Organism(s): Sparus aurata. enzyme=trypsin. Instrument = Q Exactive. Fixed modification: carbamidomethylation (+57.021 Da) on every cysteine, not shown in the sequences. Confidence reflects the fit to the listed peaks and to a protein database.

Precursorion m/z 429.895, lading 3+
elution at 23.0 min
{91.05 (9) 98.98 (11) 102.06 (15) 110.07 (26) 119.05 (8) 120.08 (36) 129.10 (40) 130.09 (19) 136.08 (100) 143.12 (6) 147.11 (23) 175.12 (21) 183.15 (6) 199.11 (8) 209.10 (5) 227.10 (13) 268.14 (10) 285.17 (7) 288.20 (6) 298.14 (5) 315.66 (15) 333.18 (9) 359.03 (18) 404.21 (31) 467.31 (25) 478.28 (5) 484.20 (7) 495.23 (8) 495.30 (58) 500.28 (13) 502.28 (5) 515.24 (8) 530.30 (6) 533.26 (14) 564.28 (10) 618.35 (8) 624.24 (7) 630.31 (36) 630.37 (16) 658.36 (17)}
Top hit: QRPLYPEAGEK (prob. 99%)
PTMs: none
Molecular formula: C57H90N16O18
Calculated monoisotopic mass: 1286.6619 Da
Share of listed intensity explained: 71%
Cleavages seen: 7 of 10
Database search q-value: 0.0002
Source protein: Cell division control protein 42 homolog (cdc42l, A0A671YAL5)
Order not shown by the fragments: Q1-R2, P3-L4, G9-E10
Fragment assignments: 147.11 [y1] | 333.18 [y3] | 404.21 [y4] | 533.26 [y5] | 630.31 [y6] | 315.66 [y6++] | 285.17 [b2] | 495.30 [b4] | 658.36 [b5] | 129.10 [y1-H2O] | 130.09 [y1-NH3] | 515.24 [y5-H2O] | 268.14 [b2-NH3] | 478.28 [b4-NH3] | 467.31 [a4] | 630.37 [a5] | 199.11 [int. PE-CO] | 227.10 [int. PE] | 298.14 [int. PEA] | 484.20 [int. PEAGE] | 530.30 [int. RPLY] | 102.06 [imm. E] | 136.08 [imm. Y]